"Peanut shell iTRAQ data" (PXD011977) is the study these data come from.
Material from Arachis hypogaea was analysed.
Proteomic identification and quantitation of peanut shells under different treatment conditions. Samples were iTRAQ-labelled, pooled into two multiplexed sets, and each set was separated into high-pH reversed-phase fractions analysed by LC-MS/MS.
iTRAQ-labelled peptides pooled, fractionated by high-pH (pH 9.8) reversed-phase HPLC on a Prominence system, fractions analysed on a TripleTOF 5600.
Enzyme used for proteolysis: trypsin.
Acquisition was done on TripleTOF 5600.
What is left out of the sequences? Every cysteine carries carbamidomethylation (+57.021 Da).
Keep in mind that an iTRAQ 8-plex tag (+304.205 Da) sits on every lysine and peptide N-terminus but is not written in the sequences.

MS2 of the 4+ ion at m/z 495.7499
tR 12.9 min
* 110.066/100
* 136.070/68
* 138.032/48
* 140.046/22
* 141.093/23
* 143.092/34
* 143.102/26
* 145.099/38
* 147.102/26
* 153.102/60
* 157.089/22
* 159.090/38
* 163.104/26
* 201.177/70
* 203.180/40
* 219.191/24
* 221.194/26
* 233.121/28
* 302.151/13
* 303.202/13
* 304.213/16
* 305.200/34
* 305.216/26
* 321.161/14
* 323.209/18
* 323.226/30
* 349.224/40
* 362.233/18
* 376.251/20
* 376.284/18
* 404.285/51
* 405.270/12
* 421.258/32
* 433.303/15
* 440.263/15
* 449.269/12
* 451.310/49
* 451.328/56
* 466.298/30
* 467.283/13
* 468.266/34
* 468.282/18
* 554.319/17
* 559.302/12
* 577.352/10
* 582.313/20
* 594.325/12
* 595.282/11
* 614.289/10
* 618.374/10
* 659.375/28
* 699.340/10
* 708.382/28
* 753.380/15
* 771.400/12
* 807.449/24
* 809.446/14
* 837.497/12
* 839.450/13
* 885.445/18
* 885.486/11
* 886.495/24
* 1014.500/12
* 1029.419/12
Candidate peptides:
1) YNPSAEEPETHFVR | probable, 90%
Modified residues: only the fixed ones | Precursor error: +0.7 ppm | Bond coverage: 6 of 13 | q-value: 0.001 | Observed mass: 1978.970 Da | Order not fixed by the main ion series: P3-E6, P8-E9, T10-H11, F12-R14
Fragment ions: y3 (421.258), y5 (659.375), cleaved tag (305.216), b2 (582.313), b1 (468.282), y7 (885.445), a2 (554.319), y8 (1014.500)